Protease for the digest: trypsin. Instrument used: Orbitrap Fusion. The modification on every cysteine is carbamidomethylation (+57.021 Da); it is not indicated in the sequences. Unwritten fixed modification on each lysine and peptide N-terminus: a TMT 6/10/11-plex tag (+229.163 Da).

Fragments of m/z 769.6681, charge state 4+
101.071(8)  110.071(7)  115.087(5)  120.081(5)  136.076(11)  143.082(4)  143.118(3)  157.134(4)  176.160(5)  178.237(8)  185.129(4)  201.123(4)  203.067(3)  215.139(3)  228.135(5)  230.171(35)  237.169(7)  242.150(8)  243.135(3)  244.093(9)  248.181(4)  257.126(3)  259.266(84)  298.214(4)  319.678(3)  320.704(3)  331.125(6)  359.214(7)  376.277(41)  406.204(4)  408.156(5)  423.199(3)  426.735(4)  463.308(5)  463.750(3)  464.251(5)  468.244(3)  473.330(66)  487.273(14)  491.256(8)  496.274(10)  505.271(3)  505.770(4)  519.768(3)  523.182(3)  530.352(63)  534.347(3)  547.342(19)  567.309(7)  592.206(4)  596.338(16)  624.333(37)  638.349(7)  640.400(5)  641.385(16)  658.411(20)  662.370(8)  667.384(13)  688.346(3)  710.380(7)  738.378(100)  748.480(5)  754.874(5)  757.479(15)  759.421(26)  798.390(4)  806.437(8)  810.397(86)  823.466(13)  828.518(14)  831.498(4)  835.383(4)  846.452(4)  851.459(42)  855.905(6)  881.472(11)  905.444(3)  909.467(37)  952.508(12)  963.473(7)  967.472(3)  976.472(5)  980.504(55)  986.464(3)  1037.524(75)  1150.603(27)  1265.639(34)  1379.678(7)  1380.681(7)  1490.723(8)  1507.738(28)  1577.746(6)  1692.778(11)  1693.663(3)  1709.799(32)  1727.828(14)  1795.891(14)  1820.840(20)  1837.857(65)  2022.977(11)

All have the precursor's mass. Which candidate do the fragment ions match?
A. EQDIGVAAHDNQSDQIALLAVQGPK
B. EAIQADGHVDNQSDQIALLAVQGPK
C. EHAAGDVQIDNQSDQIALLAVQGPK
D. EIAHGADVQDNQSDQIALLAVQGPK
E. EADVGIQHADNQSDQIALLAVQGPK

Option C, EHAAGDVQIDNQSDQIALLAVQGPK. Number of matched b and y ions: 15 for A, 14 for B, 21 for C, 14 for D and 14 for E.

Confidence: almost certain, 99%
What each peak is: 376.277 is y1, 473.330 is y2, 237.169 is y2++, 530.352 is y3, 658.411 is y4, 757.479 is y5, 828.518 is y6, 359.214 is b1, 496.274 is b2, 567.309 is b3, 638.349 is b4, 319.678 is b4++, 810.397 is b6, 909.467 is b7, 1037.524 is b8, 1150.603 is b9, 1265.639 is b10, 1379.678 is b11, 1507.738 is b12, 1709.799 is b14, 1837.857 is b15, 640.400 is y4-H2O, 641.385 is y4-NH3, 1490.723 is b12-NH3, 1577.746 is b13-NH3, 1692.778 is b14-NH3, 1820.840 is b15-NH3, 881.472 is a7, 115.087 is AA-CO internal, 143.082 is AA internal, 157.134 is IA-CO internal, 185.129 is IA internal, 203.067 is SD internal, 228.135 is VQ internal, 242.150 is QI internal, 244.093 is DQ internal, 298.214 is IAL internal, 331.125 is QSD internal, 101.071 is imm Q, 110.071 is imm H, 230.171 is intact tag, 1380.681 is b11 13C